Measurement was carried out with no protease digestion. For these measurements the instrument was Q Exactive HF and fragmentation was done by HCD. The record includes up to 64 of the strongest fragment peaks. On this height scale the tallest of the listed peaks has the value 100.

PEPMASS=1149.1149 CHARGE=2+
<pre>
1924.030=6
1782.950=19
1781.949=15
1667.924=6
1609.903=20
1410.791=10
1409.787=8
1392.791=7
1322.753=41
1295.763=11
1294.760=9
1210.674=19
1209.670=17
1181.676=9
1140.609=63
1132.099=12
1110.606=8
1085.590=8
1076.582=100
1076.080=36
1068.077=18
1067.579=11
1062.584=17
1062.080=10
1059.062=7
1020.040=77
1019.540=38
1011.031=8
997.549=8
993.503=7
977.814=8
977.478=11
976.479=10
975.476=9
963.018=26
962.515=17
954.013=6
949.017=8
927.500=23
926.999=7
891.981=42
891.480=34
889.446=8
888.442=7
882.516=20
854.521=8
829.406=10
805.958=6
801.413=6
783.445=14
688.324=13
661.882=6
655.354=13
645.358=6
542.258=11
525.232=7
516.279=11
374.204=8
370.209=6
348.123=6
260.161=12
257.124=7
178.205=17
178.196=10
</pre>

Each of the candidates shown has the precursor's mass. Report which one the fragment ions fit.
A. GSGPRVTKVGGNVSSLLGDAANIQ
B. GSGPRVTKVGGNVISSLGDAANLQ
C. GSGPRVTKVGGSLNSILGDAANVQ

It's B: GSGPRVTKVGGNVISSLGDAANLQ. Number of matched b and y ions: 18 for A, 23 for B and 4 for C.

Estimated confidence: very strong
What each peak is: 1020.040 b22^2+i, 1140.609 p-17^2, 891.981 b19^2+i, 1322.753 b14, 1019.540 b22^2, 1076.080 b23^2, 891.480 b19^2, 963.018 b21^2+i, 882.516 b9, 1609.903 b17, 1782.950 b19+i, 1210.674 b13+i, 1068.077 y22-18^2, 1209.670 b13, 962.515 b21^2, 1781.949 b19, 783.445 b8, 688.324 y7, 655.354 b7, 260.161 y2, 516.279 y5, 1295.763 a14+i, 977.478 y10+2i, 1410.791 b15+i, 976.479 y10+i, 1181.676 a13, 975.476 y10, 1294.760 a14, 374.204 y3, 1011.031 b22-17^2, 1409.787 b15, 854.521 a9, 889.446 y9+i, 1110.606 b12, 926.999 b20^2, 257.124 internal AAN, 888.442 y9, 801.413 y8, 370.209 internal AANL, 661.882 b14^2, 1924.030 b21